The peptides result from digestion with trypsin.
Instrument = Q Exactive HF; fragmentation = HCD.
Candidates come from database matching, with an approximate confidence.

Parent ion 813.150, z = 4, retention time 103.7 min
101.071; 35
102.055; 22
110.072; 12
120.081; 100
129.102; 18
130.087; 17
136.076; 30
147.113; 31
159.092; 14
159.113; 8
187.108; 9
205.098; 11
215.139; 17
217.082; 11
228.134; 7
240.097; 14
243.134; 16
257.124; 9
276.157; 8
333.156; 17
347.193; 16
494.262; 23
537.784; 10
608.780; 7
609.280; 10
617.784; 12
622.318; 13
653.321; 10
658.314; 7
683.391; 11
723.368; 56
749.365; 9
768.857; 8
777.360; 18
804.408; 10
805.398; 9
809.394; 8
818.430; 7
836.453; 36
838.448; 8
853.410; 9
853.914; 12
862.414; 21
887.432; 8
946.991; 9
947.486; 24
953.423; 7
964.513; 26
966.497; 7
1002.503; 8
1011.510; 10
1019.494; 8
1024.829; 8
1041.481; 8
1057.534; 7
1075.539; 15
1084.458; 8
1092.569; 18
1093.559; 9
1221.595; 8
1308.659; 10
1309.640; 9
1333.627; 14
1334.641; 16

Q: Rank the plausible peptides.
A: FGQWADSRANTVYGLGFASEQQLTQFAEK
How sure: 99%

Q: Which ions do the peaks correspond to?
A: 147.113: y1; 276.157: y2; 347.193: y3; 494.262: y4; 622.318: y5; 723.368: y6; 836.453: y7; 964.513: y8; 1092.569: y9; 887.432: y24^3+; 205.098: b2; 333.156: b3; 617.784: b11^2+; 1333.627: b12; 777.360: b14^2+; 862.414: b16^2+; 129.102: y1-H2O; 130.087: y1-NH3; 947.486: y8-NH3; 1075.539: y9-NH3; 537.784: y9-H2O^2+; 608.780: b11-H2O^2+; 658.314: b12-H2O^2+; 853.410: b16-H2O^2+; 215.139: int(LT); 217.082: int(SE); 228.134: int(GLG); 257.124: int(QQ); 101.071: imm Q; 102.055: imm E; 120.081: imm F; 136.076: imm Y; 159.092: imm W; 609.280: b11-H2O^2+ isotope; 853.914: b16-H2O^2+ isotope; 1334.641: b12 isotope

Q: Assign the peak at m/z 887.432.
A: Peak at m/z 887.432, assigned y24^3+: the last 24 residues (DSRANTVYGLGFASEQQLTQFAEK), charge 3+.

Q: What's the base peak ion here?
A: m/z 120.081 = imm F; the immonium ion of phenylalanine.